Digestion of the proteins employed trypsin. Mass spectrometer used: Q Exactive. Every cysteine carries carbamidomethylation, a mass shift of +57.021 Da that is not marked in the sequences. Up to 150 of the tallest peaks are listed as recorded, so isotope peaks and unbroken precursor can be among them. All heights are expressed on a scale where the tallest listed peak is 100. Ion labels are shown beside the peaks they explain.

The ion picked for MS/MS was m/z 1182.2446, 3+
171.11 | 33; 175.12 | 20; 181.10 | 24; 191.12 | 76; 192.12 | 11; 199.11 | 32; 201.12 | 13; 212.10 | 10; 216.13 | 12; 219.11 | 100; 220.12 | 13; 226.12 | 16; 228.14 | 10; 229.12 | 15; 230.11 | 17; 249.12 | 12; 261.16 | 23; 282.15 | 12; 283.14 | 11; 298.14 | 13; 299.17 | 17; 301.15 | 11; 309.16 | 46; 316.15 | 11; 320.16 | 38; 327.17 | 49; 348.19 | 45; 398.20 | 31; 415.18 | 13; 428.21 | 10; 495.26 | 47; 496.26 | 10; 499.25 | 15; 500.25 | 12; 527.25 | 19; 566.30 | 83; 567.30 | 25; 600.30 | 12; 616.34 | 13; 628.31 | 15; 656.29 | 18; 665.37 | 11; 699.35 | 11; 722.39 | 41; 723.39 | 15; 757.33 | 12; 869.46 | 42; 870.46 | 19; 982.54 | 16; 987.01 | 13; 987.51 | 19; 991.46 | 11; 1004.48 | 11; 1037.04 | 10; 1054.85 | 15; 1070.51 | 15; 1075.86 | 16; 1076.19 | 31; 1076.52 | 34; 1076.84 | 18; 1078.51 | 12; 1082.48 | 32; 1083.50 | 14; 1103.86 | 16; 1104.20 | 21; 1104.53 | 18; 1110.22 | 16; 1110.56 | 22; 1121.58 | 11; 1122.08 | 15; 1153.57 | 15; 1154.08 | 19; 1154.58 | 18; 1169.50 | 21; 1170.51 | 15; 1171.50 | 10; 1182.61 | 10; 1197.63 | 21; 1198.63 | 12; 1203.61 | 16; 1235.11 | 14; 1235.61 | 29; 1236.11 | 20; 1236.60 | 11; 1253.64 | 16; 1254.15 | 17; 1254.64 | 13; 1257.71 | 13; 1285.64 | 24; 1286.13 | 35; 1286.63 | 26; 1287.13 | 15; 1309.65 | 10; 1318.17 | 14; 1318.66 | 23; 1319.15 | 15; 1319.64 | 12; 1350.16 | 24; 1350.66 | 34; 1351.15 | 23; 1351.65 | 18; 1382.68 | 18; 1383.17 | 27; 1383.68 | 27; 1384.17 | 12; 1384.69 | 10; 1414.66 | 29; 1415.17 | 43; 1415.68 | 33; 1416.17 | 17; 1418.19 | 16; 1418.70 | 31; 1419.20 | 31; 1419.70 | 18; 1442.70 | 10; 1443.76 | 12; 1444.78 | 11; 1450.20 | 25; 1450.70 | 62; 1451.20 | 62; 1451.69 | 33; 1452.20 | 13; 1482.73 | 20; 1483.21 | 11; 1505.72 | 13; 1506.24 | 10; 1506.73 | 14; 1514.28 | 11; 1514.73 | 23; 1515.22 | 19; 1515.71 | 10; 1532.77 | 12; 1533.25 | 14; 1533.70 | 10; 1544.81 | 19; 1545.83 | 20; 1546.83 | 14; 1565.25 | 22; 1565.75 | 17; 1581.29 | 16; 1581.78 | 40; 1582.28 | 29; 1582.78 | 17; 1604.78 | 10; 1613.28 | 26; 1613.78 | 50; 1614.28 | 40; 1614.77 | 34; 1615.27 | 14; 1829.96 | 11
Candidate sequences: none found
Observed mass: 3543.712 Da